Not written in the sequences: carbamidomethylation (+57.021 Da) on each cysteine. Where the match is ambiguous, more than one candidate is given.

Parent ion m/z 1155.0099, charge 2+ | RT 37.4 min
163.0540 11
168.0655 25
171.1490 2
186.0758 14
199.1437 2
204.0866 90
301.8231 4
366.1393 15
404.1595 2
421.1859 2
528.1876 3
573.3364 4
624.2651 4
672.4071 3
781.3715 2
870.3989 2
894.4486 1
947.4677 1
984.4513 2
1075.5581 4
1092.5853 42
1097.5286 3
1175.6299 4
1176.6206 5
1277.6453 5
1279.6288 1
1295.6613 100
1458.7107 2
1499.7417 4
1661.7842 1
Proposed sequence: VVINFVCN[Glycan:HexNAc2Hex5]K, 90%
PTMs: an N-glycan of composition HexNAc2Hex5 on N8
Precursor mass error: +1.1 ppm
Bond coverage: 4 of 8
Protein: Autophagy-related protein 27 (SMACR_07783, A0A8S8ZI10)
Position in protein: 173-181
Taxon: Sordaria macrospora
Neutral mass: 2308.005 Da
Fragment matches:
168.0655,HexNAc-2H2O oxonium
171.1490,a2
186.0758,HexNAc-H2O oxonium
199.1437,b2
204.0866,HexNAc oxonium
366.1393,HexHexNAc oxonium
404.1595,y3-NH3
421.1859,y3
528.1876,Hex2HexNAc oxonium
573.3364,b5
672.4071,b6
781.3715,y6
894.4486,y7
1092.5853,Y0
1295.6613,Y1

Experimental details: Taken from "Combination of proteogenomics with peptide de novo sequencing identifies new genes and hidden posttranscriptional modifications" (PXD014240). Sample source (organism): Sordaria macrospora. Recorded for this sample: strain: R19027 (wild type); genotype: wild type; genome: PRJNA391581; material: mycelium; time: 7 days; medium: BMM liquid medium; method: trypsin digestion, pH 8. Digestion was done with trypsin.